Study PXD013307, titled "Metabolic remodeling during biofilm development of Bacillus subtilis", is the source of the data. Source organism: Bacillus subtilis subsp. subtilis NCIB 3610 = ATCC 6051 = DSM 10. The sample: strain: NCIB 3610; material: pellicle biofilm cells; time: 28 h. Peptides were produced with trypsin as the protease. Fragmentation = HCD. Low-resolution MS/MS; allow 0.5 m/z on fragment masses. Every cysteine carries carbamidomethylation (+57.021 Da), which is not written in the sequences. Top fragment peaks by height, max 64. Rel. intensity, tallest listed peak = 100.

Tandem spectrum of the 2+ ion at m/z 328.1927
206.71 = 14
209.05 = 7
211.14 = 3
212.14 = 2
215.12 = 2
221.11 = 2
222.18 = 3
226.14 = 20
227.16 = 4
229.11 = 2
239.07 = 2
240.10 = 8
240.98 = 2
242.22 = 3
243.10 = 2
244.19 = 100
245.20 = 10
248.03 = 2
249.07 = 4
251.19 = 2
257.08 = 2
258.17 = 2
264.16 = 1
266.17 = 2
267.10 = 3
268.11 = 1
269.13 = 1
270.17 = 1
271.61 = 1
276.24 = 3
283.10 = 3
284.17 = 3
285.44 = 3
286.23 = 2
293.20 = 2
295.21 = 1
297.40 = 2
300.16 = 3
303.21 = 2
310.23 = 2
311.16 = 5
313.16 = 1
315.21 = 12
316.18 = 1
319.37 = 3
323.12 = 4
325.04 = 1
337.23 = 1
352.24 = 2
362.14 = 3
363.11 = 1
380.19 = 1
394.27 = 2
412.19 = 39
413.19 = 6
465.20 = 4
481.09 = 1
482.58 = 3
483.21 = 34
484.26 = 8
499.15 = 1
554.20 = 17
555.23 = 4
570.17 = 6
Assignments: 315.21 is y3, 412.19 is y4, 206.71 is y4 2+, 483.21 is y5, 554.20 is y6, 323.12 is b4-H2O, 226.14 is b3-H2O or y2-H2O, 244.19 is y2 or b3, 413.19 is y4 iso1, 484.26 is y5 iso1, 555.23 is y6 iso1
Possible identities:
* TAAPAPK [0.99]
Chemical formula: C29H50N8O9
Theoretical neutral mass: 654.3701 Da
Error: +1.2 ppm
Source protein: Lipoamide acyltransferase component of branched-chain alpha-keto acid dehydrogenase complex (bfmBB, P37942)
Protein positions: 168-174
Taxon: Bacillus subtilis
Neutral mass: 654.371 Da
Order not fixed by the main ion series: A5-K7